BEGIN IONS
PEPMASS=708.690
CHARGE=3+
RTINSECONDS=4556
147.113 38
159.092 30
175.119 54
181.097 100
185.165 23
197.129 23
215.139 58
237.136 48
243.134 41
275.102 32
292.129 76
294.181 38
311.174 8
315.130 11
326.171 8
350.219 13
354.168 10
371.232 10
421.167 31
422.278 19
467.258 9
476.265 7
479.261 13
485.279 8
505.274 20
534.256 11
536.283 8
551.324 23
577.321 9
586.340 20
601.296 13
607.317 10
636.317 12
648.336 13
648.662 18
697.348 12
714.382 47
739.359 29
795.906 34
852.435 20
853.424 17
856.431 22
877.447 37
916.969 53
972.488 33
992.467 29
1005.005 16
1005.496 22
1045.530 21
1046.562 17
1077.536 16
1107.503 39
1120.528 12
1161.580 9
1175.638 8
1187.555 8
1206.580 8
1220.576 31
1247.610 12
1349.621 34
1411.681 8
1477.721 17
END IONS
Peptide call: YQEILKELDDYYEKFK (99%)
Calculated mass: 2123.0463 Da; Matched intensity: 54%; Source protein: Inhibitor of growth protein 1 (Ing1, Q9QXV3); Position in protein: 44-59; Taxon: Mus musculus
Peak labels:
147.113 → y1
294.181 → y2
422.278 → y3
551.324 → y4
714.382 → y5
877.447 → y6
992.467 → y7
1107.503 → y8
1220.576 → y9
1349.621 → y10
1477.721 → y11
739.359 → y11++
795.906 → y12++
852.435 → y13++
916.969 → y14++
292.129 → b2
421.167 → b3
534.256 → b4
1247.610 → b10
697.348 → y5-NH3
972.488 → y15-NH3++
275.102 → b2-NH3
215.139 → EI-CO internal
243.134 → EI internal
371.232 → LKE internal

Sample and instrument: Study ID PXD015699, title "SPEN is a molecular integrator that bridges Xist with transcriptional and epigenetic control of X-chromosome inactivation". Organism: Mus musculus. The proteins had been digested by trypsin. Peptides were fragmented with HCD and the spectra were recorded on Q Exactive HF-X.